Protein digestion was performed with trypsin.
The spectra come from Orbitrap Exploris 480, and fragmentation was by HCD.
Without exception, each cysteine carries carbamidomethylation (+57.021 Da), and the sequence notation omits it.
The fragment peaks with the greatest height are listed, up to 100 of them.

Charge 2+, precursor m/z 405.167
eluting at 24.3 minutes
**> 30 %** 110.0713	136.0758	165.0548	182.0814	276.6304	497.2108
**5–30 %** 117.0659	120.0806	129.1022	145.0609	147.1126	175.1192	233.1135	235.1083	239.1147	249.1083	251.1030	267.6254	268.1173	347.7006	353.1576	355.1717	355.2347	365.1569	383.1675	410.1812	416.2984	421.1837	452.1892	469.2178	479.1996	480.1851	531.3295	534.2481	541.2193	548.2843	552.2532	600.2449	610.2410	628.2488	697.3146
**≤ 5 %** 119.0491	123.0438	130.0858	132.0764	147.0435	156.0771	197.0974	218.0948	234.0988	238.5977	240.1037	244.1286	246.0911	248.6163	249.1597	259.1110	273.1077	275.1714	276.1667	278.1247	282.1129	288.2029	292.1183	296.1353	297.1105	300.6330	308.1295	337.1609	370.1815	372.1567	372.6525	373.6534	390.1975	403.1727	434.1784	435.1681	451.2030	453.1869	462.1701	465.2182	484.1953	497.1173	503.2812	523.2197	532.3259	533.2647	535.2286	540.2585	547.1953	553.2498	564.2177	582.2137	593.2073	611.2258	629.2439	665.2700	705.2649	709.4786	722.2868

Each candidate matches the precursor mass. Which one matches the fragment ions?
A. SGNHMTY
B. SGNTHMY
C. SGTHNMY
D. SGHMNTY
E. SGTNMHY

Candidate C.

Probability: 0.99
What each peak is: 136.0758 -> immonium Y; 182.0814 -> y1; 497.2108 -> b5; 110.0713 -> immonium H; 628.2488 -> b6; 117.0659 -> a2; 480.1851 -> b5-NH3; 383.1675 -> b4; 479.1996 -> b5-H2O; 239.1147 -> int(TH); 353.1576 -> int(THN); 145.0609 -> b2; 469.2178 -> a5; 355.1717 -> a4; 249.1083 -> b5^2; 365.1569 -> b4-H2O; 610.2410 -> b6-H2O; 218.0948 -> int(NM-CO); 564.2177 -> y4; 296.1353 -> int(GTH); 611.2258 -> b6-NH3; 484.1953 -> int(THNM); 240.1037 -> b5-H2O^2; 722.2868 -> y6; 705.2649 -> y6-NH3; 665.2700 -> y5; 547.1953 -> y4-NH3; 246.0911 -> int(NM); 278.1247 -> int(GTH-H2O)